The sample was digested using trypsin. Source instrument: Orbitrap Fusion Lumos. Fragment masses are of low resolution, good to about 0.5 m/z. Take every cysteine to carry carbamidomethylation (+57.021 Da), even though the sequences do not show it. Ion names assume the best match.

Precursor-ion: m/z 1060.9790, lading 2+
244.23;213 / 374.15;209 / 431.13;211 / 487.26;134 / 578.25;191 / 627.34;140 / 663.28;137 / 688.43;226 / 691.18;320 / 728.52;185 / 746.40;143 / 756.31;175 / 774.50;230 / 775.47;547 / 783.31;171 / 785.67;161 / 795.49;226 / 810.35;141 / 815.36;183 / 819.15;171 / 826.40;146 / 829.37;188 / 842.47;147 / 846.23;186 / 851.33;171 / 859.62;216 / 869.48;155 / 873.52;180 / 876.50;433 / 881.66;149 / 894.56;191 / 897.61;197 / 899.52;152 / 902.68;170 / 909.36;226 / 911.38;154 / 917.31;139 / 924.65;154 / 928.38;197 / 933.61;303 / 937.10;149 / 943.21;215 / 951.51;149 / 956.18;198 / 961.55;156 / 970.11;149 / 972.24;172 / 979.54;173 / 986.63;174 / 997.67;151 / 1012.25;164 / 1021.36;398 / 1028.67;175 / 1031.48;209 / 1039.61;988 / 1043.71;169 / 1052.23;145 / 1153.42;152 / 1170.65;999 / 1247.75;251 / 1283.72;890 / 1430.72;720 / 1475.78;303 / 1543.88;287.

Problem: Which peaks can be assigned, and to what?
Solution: 244.23 [y2]; 431.13 [b4]; 578.25 [b5]; 663.28 [a6]; 688.43 [y7]; 691.18 [b6]; 775.47 [y8]; 810.35 [a7]; 846.23 [y15^2+]; 876.50 [y9]; 951.51 [b8]; 1039.61 [y10]; 1052.23 [precursor-18^2+]; 1170.65 [y11]; 1283.72 [y12]; 1430.72 [y13]; 1543.88 [y14]

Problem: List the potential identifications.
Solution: DAEDM[Oxidation]LFLMYTSGTTGQPK
P(correct): 99%

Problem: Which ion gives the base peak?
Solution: Identity of m/z 1170.65: y11 - the last 11 residues (MYTSGTTGQPK), charge 1+.